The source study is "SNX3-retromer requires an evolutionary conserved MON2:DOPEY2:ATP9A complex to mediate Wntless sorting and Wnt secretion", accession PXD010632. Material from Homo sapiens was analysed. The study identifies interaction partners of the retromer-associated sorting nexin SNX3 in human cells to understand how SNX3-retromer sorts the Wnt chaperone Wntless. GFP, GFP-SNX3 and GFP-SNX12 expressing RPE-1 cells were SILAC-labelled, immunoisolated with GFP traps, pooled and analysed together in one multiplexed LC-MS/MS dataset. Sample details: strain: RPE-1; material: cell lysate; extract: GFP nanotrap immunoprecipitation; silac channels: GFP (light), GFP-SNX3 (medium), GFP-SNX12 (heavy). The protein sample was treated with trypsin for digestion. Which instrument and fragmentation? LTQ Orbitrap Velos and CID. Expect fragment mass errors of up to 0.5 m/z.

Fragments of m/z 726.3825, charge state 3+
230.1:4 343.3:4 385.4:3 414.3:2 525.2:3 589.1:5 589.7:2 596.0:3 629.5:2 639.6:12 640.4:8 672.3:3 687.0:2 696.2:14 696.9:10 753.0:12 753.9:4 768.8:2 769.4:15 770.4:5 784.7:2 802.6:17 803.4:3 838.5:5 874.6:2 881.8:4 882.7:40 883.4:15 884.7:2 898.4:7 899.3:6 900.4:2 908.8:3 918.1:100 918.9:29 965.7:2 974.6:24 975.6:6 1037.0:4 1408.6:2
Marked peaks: [(230.1, "b2"), (343.3, "b3"), (385.4, "y7^2"), (414.3, "b4"), (525.2, "y5"), (672.3, "y6"), (696.2, "b12-H2O^2 or y12^2"), (753.0, "y13^2"), (769.4, "y7"), (770.4, "y7 isotope"), (802.6, "y14^2"), (882.7, "y15^2"), (898.4, "y8"), (918.1, "y16^2"), (965.7, "y17-H2O^2"), (974.6, "y17^2"), (1408.6, "b12")]
Best hit: DNIAC[Carbamidomethyl]VILTFK[Label:2H(4)]EPFGTEGR[Label:13C(6)] - confident
Modifications: carbamidomethylation on C5, a SILAC label on K11 and a heavy SILAC label on R19
Chemical formula: C90[13C]6H147[2H]4N25O30S
Precursor mass error: +1.1 ppm
Intensity explained: 66%
Organism: Homo sapiens
Observed mass: 2176.126 Da
Order not shown by the fragments: D1-N2, I7-K11, G15-R19